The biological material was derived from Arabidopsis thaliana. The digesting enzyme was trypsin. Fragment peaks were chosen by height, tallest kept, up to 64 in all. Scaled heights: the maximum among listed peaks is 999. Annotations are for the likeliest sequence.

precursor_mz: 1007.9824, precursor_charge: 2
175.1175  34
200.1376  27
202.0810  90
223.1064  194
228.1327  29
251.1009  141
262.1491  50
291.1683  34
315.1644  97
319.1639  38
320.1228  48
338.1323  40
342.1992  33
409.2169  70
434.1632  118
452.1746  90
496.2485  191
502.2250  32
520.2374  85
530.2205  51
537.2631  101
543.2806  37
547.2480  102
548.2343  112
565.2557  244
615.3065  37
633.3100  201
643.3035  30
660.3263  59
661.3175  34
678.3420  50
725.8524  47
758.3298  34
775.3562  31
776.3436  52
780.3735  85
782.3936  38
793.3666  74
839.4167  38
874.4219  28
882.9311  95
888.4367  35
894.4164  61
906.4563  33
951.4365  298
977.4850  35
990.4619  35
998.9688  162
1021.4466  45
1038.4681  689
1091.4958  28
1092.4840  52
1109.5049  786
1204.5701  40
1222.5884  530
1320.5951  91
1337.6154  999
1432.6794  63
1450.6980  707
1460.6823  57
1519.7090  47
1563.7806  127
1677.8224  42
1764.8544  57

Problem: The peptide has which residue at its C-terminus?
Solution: Residue: arginine (R).

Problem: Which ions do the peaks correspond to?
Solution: {"175.1175": "y1", "200.1376": "internal-NL-CO", "202.0810": "internal-SN", "223.1064": "a2", "228.1327": "internal-NL", "251.1009": "b2", "262.1491": "y2", "315.1644": "internal-SNL", "320.1228": "b3-H2O", "338.1323": "b3", "342.1992": "internal-LLD", "409.2169": "y3", "434.1632": "b4-H2O", "452.1746": "b4", "496.2485": "y4", "537.2631": "a5", "547.2480": "b5-H2O", "548.2343": "b5-NH3", "565.2557": "b5", "633.3100": "y5", "660.3263": "b6-H2O", "661.3175": "b6-NH3", "678.3420": "b6", "725.8524": "y13^2+", "775.3562": "b7-H2O", "776.3436": "b7-NH3", "780.3735": "y6", "782.3936": "y14^2+", "793.3666": "b7", "839.4167": "y15^2+", "874.4219": "y16-NH3^2+", "882.9311": "y16^2+", "888.4367": "b8-H2O", "894.4164": "y7", "906.4563": "b8", "951.4365": "y8", "977.4850": "b9", "998.9688": "precursor-H2O^2+", "1021.4466": "y9-NH3", "1038.4681": "y9", "1091.4958": "y10-H2O", "1092.4840": "y10-NH3", "1109.5049": "y10", "1204.5701": "y11-H2O", "1222.5884": "y11", "1320.5951": "y12-NH3", "1337.6154": "y12", "1432.6794": "y13-H2O", "1450.6980": "y13", "1519.7090": "b14", "1563.7806": "y14", "1677.8224": "y15", "1764.8544": "y16"}

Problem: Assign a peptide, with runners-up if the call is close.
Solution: SYSNLLDLASGNFHSFSR - 0.99

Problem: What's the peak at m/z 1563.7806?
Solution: Ion: y14. m/z: 1563.7806. Corresponds to the last 14 residues (LLDLASGNFHSFSR), charge 1+.